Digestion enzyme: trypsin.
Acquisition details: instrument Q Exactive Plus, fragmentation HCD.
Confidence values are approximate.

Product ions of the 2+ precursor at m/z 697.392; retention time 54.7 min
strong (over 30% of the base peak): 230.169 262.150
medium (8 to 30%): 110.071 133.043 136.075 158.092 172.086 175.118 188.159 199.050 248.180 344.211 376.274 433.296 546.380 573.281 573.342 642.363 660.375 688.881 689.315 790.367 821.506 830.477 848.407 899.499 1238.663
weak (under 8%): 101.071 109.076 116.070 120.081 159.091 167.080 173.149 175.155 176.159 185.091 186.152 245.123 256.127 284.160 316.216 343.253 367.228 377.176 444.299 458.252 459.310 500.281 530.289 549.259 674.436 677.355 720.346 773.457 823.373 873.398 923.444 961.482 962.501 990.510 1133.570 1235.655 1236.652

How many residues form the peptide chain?
Peptide length = 8 residues.

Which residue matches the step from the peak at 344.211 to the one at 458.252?
The gap equals 114.041 and corresponds to asparagine (N), which has a residue mass of 114.043.

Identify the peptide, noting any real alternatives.
[TMT6plex]-NNDFQLGK[TMT6plex]
P(correct): 99%

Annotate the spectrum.
imm(Q) (101.071), imm(F) (120.081), cleaved tag (230.169), a1 (316.216), b1 (344.211), y1 (376.274), y2 (433.296), b2 (458.252), y3 (546.380), b3 (573.281), y4 (674.436), p-NH3^2 (688.881), b4 (720.346), y5 (821.506), b5 (848.407), b6 (961.482)